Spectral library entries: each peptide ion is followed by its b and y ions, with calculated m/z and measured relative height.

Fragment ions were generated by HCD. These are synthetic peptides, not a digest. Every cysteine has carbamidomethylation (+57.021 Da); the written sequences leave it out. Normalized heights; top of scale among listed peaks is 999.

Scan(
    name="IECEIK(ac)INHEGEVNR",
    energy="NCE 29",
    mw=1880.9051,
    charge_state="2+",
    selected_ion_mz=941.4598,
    Mz=[175.119,243.134,289.162,388.230,403.165,517.273,532.207,574.294,619.318,645.291,675.860,703.337,740.381,797.383,815.397,820.396,840.396,884.918,928.481,954.439,1067.523,1179.583,1237.628,1308.625,1350.712,1479.755,1494.689,1639.786],
    h=[110,140,110,140,310,50,390,330,200,180,270,260,100,20,220,759,340,290,80,999,669,60,649,100,240,70,60,30],
    label=["y1","b2","y2","y3","b3","y4","b4","y5","y10++","b5","y11++","y6","y12++","b13++","b6","y13++","y7","y14++","b7","y8","y9","b9","y10","b10","y11","y12","b12","y13"]
)

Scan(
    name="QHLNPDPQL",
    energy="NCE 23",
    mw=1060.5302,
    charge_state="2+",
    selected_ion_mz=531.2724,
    Mz=[132.102,260.160,266.125,353.169,357.213,379.209,401.696,465.725,472.240,493.252,569.293,590.305,683.336,705.331,802.384,930.443],
    h=[80,50,50,90,609,70,150,290,10,240,140,20,30,999,130,200],
    label=["y1","y2","b2","b6++","y3","b3","b7++","b8++","y4","b4","y5","b5","y6","b6","b7","b8"]
)

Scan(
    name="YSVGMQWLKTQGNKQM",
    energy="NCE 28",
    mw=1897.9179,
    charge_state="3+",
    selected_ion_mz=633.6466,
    Mz=[136.075,150.058,251.103,278.117,350.171,406.212,407.193,467.742,524.284,547.279,577.276,617.324,681.353,705.335,746.874,747.364,775.384,806.383,824.919,868.435,875.441,934.477,1047.562,1233.641],
    h=[749,50,410,90,20,40,60,60,50,40,80,200,170,40,170,120,999,100,879,659,30,70,60,30],
    label=["imm. Y","y1","b2","y2","b3","y3","b4","y8++","y9++","b9++","y5","y10++","y11++","y6","y12++","b13++","y13++","y7","y14++","y15++","b15++","y8","y9","y10"]
)

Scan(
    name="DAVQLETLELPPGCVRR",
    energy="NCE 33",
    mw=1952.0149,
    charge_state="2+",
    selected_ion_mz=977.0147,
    Mz=[175.119,187.071,286.140,414.198,430.288,477.769,527.282,542.290,598.832,649.356,656.325,713.877,744.393,757.373,770.419,834.448,841.446,870.457,883.983,919.501,954.530,999.499,1083.573,1112.583,1196.657,1297.704,1426.747,1539.831],
    h=[160,80,130,160,10,90,110,10,60,210,100,20,20,90,90,80,330,80,50,999,170,100,70,10,20,20,40,20],
    label=["y1","b2","b3","b4","y3","y8++","b5","y9++","y10++","y11++","b6","y12++","y6","b7","y13++","y14++","y7","b8","y15++","y16++","y8","b9","y9","b10","y10","y11","y12","y13"]
)

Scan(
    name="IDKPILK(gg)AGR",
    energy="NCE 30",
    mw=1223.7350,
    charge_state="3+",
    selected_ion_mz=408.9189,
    Mz=[175.119,229.118,232.140,273.161,303.178,329.703,357.213,386.245,434.772,454.266,461.790,498.819,545.315,556.333,567.350,658.399,680.434,771.484,868.536],
    h=[110,90,160,80,629,70,30,20,889,50,10,270,529,270,120,490,50,180,999],
    label=["y1","b2","y2","y4++","y3","y5++","b3","y6++","y7++","b4","b7++","y8++","y4","y9++","b5","y5","b6","y6","y7"]
)

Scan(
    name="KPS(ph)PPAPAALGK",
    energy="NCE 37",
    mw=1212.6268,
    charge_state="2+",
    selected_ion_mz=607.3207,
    Mz=[147.113,204.134,226.155,317.218,388.255,411.248,556.345,627.382,658.296,724.435,821.488,826.386,897.423],
    h=[832,758,925,351,148,259,425,167,333,407,999,222,296],
    label=["y1","y2","b2","y3","y4","y9++","y6","y7","b6","y8","y9","b8","b9"]
)

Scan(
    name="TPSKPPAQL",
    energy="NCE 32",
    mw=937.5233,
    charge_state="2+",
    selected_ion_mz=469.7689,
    Mz=[132.102,199.108,256.147,260.160,286.140,304.674,340.192,404.222,414.235,419.245,428.250,511.287,525.303,653.398,679.377,740.430,807.436,837.483],
    h=[410,350,10,80,30,30,90,50,110,939,70,30,999,160,170,579,80,160],
    label=["y1","b2","b5++","y2","b3","b6++","b7++","b8++","b4","y8++","y4","b5","y5","y6","b7","y7","b8","y8"]
)

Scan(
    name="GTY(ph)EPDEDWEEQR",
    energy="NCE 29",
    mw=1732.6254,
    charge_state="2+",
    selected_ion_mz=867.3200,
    Mz=[175.119,303.178,402.106,531.149,561.263,602.249,747.342,862.369,991.412,1106.438,1203.491,1332.534],
    h=[40,70,260,260,80,220,140,140,150,60,999,140],
    label=["y1","y2","b3","b4","y4","y9++","y5","y6","y7","y8","y9","y10"]
)

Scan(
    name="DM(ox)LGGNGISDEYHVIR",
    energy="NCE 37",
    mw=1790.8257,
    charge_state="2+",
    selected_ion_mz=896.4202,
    Mz=[175.119,263.070,288.203,376.154,387.271,433.175,490.197,509.751,524.330,604.240,661.261,687.394,774.345,816.436,931.463,1018.495,1131.579,1188.601,1302.644,1359.665,1416.687,1529.771],
    h=[320,999,300,100,240,20,20,40,320,60,40,340,20,559,220,899,140,360,120,200,390,120],
    label=["y1","b2","y2","b3","y3","b4","b5","y8++","y4","b6","b7","y5","b8","y6","y7","y8","y9","y10","y11","y12","y13","y14"]
)

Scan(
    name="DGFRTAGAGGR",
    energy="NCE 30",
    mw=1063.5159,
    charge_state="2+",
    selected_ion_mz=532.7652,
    Mz=[175.119,417.220,445.709,475.252,476.225,488.258,589.305,890.411],
    h=[30,30,40,999,10,30,50,20],
    label=["y1","y5","b10++","y10++","b4","y6","y7","b10"]
)